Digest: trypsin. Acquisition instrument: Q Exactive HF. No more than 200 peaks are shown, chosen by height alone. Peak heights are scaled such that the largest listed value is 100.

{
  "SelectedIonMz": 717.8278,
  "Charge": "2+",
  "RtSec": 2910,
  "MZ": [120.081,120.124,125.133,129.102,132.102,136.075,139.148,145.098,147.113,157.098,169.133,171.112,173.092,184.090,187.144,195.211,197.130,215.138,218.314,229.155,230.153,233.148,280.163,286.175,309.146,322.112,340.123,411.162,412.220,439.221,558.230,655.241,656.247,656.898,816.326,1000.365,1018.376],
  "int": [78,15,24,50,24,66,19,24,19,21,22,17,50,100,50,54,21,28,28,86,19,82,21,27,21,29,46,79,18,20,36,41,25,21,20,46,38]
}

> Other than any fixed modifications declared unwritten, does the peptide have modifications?
No.

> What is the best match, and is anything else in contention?
SDHAFSGNDSLATL
Assignment confidence: 99%

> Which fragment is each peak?
immonium F (120.081), y1 (132.102), y2-H2O (215.138), y2 (233.148), y3-H2O (286.175), b3-H2O (322.112), b3 (340.123), b4 (411.162), b5 (558.230), b8 (816.326), b10-H2O (1000.365), b10 (1018.376)

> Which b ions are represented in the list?
b3, b4, b5, b8 and b10.

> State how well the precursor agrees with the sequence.
The deviation from the calculated m/z of 717.8284 is -0.9 ppm.